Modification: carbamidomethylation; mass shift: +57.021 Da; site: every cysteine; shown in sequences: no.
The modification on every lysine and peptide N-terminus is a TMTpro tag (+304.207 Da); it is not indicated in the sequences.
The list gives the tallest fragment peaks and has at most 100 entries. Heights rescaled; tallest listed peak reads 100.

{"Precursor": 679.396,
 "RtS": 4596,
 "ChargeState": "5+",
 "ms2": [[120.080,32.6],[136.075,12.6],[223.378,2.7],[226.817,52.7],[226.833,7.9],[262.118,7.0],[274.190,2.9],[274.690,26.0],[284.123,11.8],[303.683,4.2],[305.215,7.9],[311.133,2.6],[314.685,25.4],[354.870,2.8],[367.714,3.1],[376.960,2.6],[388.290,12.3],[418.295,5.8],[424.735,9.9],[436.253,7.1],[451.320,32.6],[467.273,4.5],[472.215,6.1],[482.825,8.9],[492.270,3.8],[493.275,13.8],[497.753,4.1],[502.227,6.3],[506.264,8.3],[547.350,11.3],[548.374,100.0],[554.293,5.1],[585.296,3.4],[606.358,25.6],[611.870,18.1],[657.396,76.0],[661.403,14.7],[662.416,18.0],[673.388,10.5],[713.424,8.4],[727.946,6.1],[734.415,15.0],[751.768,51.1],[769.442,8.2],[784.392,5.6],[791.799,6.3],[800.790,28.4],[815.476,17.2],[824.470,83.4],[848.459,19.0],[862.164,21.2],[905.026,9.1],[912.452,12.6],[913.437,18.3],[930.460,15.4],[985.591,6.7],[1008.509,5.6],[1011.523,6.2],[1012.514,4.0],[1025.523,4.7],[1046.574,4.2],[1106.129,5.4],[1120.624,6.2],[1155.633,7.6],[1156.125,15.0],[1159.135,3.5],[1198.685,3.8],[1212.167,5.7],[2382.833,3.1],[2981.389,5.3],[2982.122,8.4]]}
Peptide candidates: {"INKEEVSEKPADFAIFNPK": "almost certain, 99%"}
Chemical formula: C131[13C]28H254N28[15N]8O43 | Share of listed intensity explained: 57% | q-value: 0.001 | Protein match: VWFA domain-containing protein (Bd2368, Q6MKM0) | Location: 33-51 | Organism: Bdellovibrio bacteriovorus | Measured neutral mass: 3391.944 Da | Residues the ladder does not order: N2-K3, S7-E8, P10-A11
Assigned peaks:
  548.374 y2
  824.470 b14+++
  657.396 b9+++
  751.768 b12+++
  451.320 y1
  120.080 imm(F)
  800.790 b13+++
  274.690 y2++
  862.164 b15+++
  611.870 b5++
  662.416 y3
  661.403 b6++
  284.123 internal PAD
  547.350 b4++
  482.825 b3++
  713.424 b11+++
  769.442 b8++
  305.215 intact tag
  262.118 internal FN
  985.591 b9++
  502.227 internal PADFA
  418.295 b1

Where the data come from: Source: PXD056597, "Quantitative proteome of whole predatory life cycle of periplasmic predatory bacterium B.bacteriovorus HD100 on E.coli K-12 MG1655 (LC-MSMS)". This sample is of Bdellovibrio bacteriovorus HD100 origin. Sample details: strain: HD100 and K-12 MG1655; material: cell pellet; genotype: wild type; medium: Ca/HEPES buffer. The protein sample was treated with trypsin for digestion. Spectra were acquired on Orbitrap Fusion Lumos.